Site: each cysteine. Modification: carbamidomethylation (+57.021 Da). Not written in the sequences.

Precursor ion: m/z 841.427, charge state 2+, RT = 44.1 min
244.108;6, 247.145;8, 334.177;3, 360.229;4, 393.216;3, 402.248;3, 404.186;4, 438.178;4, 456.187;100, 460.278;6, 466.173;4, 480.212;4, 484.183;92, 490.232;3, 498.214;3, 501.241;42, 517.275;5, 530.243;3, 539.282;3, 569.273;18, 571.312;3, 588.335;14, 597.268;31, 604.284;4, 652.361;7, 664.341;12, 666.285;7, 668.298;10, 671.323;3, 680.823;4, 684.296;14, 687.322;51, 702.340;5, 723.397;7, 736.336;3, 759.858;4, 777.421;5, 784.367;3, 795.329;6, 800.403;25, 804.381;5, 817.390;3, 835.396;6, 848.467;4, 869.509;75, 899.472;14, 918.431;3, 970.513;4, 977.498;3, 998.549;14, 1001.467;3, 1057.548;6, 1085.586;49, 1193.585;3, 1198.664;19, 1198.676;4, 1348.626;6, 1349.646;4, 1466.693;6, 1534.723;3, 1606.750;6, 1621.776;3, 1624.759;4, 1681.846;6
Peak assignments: 456.187 (a4), 484.183 (b4), 869.509 (y8), 1085.586 (y10), 597.268 (b5), 1198.664 (y11), 569.273 (a5), 588.335 (y5), 684.296 (b6), 998.549 (y9), 666.285 (b6-H2O), 652.361 (internal PAIQEI), 460.278 (y4), 1681.846 (parent), 244.108 (internal GW), 795.329 (b7-H2O), 466.173 (b4-H2O), 571.312 (y5-NH3), 539.282 (internal PAIQE)
Best match: [Gln->pyro-Glu]-QEGWISEPAIQEIAK
Match confidence: fairly high
Could also be: none
Elemental formula: C76H116N18O25
Share of listed intensity explained: 60%
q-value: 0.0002
Protein's organism: Caulobacter vibrioides
Measured neutral mass: 1680.839 Da
Stretches of unproven order: Q1-W4, P8-I10, E12-K15
Likely also present: AYVSNTGAATTWTAASAVLWPGDGR/3 at m/z 841.75, with 334.177 (b3), 404.186 (y4), 501.241 (y5), 687.322 (y6), 800.403 (y7), 835.396 (b9), 899.472 (y8), 970.513 (y9), 1057.548 (y10), 1466.693 (b15), 1624.759 (b17)

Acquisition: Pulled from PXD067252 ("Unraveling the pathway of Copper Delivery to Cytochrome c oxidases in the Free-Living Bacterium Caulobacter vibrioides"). The sample material stems from Caulobacter vibrioides NA1000. Sample details: strain: NA1000; material: whole cells. The proteins underwent trypsin digestion. The instrument in this experiment was timsTOF Pro.